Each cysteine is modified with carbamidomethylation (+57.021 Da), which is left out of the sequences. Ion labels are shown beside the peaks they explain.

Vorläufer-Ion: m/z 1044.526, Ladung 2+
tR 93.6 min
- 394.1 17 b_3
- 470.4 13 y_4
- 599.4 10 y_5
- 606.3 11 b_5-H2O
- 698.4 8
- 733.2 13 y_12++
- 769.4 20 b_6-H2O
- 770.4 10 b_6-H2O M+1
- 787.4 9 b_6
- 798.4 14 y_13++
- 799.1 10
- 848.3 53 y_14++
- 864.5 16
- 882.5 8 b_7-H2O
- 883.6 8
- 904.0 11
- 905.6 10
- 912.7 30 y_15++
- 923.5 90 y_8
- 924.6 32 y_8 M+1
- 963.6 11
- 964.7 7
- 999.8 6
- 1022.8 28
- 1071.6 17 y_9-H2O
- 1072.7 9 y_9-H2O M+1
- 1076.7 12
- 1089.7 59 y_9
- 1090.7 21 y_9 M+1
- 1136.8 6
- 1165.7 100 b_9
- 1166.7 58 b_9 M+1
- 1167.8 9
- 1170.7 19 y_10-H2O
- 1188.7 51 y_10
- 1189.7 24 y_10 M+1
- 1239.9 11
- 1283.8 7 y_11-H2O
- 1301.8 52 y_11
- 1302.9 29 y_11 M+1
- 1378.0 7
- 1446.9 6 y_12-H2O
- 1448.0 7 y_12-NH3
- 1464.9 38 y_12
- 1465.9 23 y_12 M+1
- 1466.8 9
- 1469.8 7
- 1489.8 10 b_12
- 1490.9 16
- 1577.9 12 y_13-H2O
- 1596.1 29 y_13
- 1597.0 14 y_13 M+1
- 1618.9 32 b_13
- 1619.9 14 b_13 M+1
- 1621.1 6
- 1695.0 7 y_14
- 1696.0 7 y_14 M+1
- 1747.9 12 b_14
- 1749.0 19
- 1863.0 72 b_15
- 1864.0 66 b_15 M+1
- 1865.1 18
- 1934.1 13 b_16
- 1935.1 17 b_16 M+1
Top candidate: TYEVMYIVR[Label:13C(6)15N(4)]PNIEEDAK[Label:13C(6)15N(2)]
Reliability: confident
Modifications: a heavy SILAC label on R9 and a heavy SILAC label on K17
Molecular formula: C80[13C]12H144N16[15N]6O30S
Theoretical neutral mass: 2087.0364 Da
Matched intensity: 83%
Bond coverage: 13 of 16
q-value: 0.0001
Observed mass: 2087.037 Da
Order taken from the database: T1-Y2, P10-I12

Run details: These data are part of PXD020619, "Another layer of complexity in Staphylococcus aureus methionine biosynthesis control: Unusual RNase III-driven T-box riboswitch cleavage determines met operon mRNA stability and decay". Taxon: Staphylococcus aureus subsp. aureus str. Newman. Proteins were proteolysed with trypsin. Precursors were fragmented using CID. Low-resolution MS/MS; allow 0.5 m/z on fragment masses.